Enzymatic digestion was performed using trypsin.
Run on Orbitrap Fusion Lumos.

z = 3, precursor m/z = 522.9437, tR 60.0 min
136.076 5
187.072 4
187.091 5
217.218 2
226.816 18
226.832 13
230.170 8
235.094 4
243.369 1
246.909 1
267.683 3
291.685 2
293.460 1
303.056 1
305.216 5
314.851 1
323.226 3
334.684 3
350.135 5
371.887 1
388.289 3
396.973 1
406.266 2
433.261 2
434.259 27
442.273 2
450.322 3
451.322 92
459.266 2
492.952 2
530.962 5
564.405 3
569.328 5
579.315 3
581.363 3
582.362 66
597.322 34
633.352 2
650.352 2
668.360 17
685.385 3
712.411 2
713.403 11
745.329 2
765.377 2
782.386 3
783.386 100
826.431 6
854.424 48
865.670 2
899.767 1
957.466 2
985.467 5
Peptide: (tmtpro)-EYADAMMK(tmtpro)
Confidence in the match: 99%
Alternative assignments: none found
PTMs: a TMTpro tag on the N-terminus and a TMTpro tag on K8 | Molecular formula: C56[13C]14H113N11[15N]4O20S2 | Intensity explained: 81% | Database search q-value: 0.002 | Precursor neutral mass: 1565.809 Da | Order not shown by the fragments: none
Assignments: 451.32 = y1, 582.36 = y2, 291.69 = y2^2+, 713.40 = y3, 434.26 = b1, 597.32 = b2, 668.36 = b3, 783.39 = b4, 854.42 = b5, 985.47 = b6, 579.32 = b2-H2O, 650.35 = b3-H2O, 765.38 = b4-H2O, 406.27 = a1, 569.33 = a2, 826.43 = a5, 957.47 = a6, 187.07 = internal AD, 350.14 = internal YAD, 136.08 = imm. Y, 305.22 = tag ion